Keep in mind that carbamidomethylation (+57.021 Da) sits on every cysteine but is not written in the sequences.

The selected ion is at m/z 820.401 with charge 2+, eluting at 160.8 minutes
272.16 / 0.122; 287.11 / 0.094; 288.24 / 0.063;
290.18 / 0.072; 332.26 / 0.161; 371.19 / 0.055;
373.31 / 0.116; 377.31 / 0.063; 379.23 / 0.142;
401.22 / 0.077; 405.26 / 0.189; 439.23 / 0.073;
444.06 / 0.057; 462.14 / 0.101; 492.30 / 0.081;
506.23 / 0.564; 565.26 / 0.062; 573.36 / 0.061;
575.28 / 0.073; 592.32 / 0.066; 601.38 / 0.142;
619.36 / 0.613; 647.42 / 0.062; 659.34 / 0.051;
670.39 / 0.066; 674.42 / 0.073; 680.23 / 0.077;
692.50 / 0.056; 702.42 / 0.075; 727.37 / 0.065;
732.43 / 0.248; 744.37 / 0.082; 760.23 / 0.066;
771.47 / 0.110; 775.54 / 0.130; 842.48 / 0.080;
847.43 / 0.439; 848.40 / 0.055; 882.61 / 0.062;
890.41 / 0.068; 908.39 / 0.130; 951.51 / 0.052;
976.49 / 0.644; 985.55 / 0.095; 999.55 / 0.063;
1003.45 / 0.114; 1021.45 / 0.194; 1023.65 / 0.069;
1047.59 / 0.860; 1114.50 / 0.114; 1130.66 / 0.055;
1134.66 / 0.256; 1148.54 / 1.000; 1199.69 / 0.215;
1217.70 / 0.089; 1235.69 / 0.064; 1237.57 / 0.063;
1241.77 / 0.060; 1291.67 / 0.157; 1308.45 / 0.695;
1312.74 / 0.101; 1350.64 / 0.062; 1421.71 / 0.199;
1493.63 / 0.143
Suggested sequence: FAICTAEDILTDE[Methyl]K
Confidence: 0.90
Explained intensity: 73%
Ions assigned:
290.18: y2
405.26: y3
506.23: y4
619.36: y5
732.43: y6
847.43: y7
976.49: y8
1047.59: y9
1148.54: y10
1308.45: y11
1421.71: y12
332.26: b3
492.30: b4
908.39: b8
1021.45: b9
1134.66: b10
1235.69: b11
1350.64: b12
1493.63: b13
272.16: y2-H2O
601.38: y5-H2O
1130.66: y10-H2O
1291.67: y11-NH3
702.42: y12-H2O++
575.28: b5-H2O
890.41: b8-H2O
1003.45: b9-H2O
1217.70: b11-H2O
565.26: a5
848.40: y7 isotope

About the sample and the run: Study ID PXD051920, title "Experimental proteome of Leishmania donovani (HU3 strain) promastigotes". Sampled organism(s): Leishmania donovani. Mid-log promastigotes lysed in SDS/urea buffer; S-Trap trypsin digestion or short-run SDS-PAGE in-gel digestion with trypsin or chymotrypsin; C18 desalting; nanoLC (180 min gradient, C18) on LTQ-Orbitrap Velos Pro, top-20 DDA with dynamic exclusion. Sample details: strain: HU3; material: promastigote cells; time: mid-logarithmic growth phase; medium: RPMI with 10% fetal bovine serum and hemin. Cleaved with trypsin. Instrument: LTQ Orbitrap Velos. Fragment tolerance: 0.5 m/z.